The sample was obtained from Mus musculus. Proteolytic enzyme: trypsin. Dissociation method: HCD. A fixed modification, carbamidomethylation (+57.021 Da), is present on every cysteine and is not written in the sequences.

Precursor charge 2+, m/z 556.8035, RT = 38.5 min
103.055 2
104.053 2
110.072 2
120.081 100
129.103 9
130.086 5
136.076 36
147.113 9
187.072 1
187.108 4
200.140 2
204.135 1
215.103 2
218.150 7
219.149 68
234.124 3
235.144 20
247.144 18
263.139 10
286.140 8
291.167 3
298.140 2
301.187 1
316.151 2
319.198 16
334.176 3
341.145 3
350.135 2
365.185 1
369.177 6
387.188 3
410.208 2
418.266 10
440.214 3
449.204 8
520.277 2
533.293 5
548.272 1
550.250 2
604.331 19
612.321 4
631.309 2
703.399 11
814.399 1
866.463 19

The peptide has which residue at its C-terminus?
Lysine (K).

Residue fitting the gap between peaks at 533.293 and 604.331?
The gap comes to 71.038. The residue that fits is alanine (A), residue mass 71.037.

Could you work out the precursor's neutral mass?
1111.592 Da, found by subtracting 1.00728 from the m/z and multiplying the difference by 2.

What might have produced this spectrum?
FVYVADVTAK
Certainty: 99%
Competing matches: none

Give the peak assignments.
mz,ion
120.081,imm(F)
219.149,a2
136.076,imm(Y)
235.144,VY-28 internal
866.463,y8
604.331,y6
247.144,b2
319.198,y3
703.399,y7
263.139,VY internal
418.266,y4
129.103,y1-18
147.113,y1
286.140,VAD internal
449.204,YVAD internal
218.150,y2
533.293,y5
130.086,y1-17
187.108,DV-28 internal
387.188,ADVT internal
334.176,YVA internal
215.103,DV internal
410.208,b3
200.140,y2-18
298.140,DVT-18 internal
316.151,DVT internal
187.072,AD internal
301.187,y3-18

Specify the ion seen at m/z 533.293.
m/z: 533.293 | Ion: y5 | Description: the last 5 residues (DVTAK), charge 1+

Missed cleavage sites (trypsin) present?
None were missed.